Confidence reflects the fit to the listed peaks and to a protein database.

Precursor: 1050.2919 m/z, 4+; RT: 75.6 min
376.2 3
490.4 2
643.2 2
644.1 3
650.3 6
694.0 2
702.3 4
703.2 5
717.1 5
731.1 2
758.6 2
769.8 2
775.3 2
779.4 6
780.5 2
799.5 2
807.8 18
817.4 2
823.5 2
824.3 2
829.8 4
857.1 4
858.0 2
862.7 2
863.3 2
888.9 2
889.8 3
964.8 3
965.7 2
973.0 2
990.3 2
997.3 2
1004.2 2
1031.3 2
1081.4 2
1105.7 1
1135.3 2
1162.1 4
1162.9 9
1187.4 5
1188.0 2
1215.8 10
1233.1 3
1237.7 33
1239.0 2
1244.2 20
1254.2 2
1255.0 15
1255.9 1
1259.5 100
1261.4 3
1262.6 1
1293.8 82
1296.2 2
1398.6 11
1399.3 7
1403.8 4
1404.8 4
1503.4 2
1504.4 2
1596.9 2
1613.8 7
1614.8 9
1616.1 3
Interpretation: [+229.1629]-ISPVIYHFVFTNESNETDYVPLPIIDSVEC[+57.0215]NK[+229.1629] - 0.90
Formula: C186[13C]8H295N41[15N]2O58S
Calculated mass: 4197.1386 Da
Error: -0.0 ppm
From protein: Zinc finger TRAF-type-containing protein 1 (ZFTRAF1, P0DTL6)
Protein positions: 355-386
Order not fixed by the main ion series: I1-F10, T11-D18, P21-L22, P23-V28
Fragment annotation: y1 376.2 | y2 490.4 | y3 650.3 | y10 2+ 702.3 | b10 2+ 717.1 | y4 779.4 | y4 isotope 780.5 | y12 2+ 807.8 | y13 2+ 857.1 | b18 2+ 1162.1 | b22 2+ 1398.6 | y10 1403.8 | a10 1404.8 | y12 1613.8

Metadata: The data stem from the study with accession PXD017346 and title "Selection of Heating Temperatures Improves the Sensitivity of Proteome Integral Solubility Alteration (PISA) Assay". Species sampled: Homo sapiens. Experimental condition: material: cell line lysate. The digestion used trypsin. Run on Orbitrap Fusion, fragmented with CID. Fragments were measured at unit resolution, so match them within 0.5 m/z.